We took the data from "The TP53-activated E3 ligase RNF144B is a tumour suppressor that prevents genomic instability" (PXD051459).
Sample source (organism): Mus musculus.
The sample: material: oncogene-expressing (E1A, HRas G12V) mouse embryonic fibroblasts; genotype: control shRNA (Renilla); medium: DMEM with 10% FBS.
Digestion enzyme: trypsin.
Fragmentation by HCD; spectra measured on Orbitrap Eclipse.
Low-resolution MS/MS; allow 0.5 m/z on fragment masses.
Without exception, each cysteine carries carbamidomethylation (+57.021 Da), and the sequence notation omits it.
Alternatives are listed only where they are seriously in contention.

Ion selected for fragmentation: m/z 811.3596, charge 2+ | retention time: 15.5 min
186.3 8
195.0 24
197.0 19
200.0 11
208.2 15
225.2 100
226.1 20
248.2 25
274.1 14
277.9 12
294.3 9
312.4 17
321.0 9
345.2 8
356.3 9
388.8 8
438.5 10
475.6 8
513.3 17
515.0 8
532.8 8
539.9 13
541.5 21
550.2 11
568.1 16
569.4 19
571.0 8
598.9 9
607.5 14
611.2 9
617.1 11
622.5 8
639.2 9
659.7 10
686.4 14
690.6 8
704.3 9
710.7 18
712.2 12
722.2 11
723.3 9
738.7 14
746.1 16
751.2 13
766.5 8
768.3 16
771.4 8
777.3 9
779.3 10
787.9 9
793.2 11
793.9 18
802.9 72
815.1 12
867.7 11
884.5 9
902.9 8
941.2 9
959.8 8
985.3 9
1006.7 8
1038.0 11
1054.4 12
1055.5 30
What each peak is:
722.2: y6
1054.4: y10
225.2: b2 +SH
568.1: b6
639.2: b7 +A
704.3: y6-H2O
550.2: b6-H2O
622.5: b7-NH3
197.0: a2
First choice: SHSQGAASSSSEDLMK, 0.99
Modifications: none
Calculated mass: 1620.7050 Da
Share of listed intensity explained: 21%
Backbone bonds with an ion: 4 of 15
Measured neutral mass: 1620.705 Da
Termini: one end was not made by the enzyme